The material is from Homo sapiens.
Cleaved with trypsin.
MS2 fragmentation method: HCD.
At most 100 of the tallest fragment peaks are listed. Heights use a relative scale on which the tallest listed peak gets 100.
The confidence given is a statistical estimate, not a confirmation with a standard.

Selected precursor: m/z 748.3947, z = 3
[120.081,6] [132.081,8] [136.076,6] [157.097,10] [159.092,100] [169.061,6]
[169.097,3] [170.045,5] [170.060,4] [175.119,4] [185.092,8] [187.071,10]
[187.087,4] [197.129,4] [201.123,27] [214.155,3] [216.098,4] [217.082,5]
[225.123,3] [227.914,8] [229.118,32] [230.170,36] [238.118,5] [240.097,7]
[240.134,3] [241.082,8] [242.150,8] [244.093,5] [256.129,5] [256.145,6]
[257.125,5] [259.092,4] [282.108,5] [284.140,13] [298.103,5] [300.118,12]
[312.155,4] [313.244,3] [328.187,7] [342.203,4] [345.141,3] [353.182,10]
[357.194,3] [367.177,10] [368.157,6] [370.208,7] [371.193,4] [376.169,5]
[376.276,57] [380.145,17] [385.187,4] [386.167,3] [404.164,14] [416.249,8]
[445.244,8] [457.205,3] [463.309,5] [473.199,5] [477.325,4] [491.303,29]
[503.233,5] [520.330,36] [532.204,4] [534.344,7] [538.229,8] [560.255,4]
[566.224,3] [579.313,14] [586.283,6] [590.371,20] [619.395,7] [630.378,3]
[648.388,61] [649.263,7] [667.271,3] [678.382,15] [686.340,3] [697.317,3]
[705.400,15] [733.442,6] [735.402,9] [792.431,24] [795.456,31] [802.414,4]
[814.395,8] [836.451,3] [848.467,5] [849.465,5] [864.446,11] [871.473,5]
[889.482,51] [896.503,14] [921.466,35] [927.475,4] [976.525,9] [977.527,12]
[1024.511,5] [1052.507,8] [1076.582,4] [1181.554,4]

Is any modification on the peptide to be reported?
Yes. Modification entry: a TMT 6/10/11-plex tag on K17.

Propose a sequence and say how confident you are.
VELSEQQLQLWPSDVDK(tmt) (99%)

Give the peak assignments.
Imm-W at 159.092; a2 at 201.123; b2 at 229.118; tag ion at 230.170; internal-PSD-H2O at 282.108; internal-PSD at 300.118; b3 at 342.203; internal-SEQ at 345.141; internal-EQQ-H2O at 368.157; internal-QQL at 370.208; y1 at 376.276; internal-EQQ at 386.167; y6(2+) at 445.244; internal-SEQQ at 473.199; y2 at 491.303; y3 at 590.371; b6 at 686.340; y4 at 705.400; y5 at 792.431; b7 at 814.395; y6-H2O at 871.473; y6 at 889.482; b8 at 927.475

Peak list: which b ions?
b2, b3, b6, b7 and b8.

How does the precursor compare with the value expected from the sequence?
Error in ppm: -2.7 (calculated m/z 748.3967).

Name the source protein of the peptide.
2',3'-cyclic-nucleotide 3'-phosphodiesterase (CNP, P09543), residues 300 to 316.

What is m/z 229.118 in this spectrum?
The ion at m/z 229.118 is b2, corresponding to the first 2 residues (VE), charge 1+.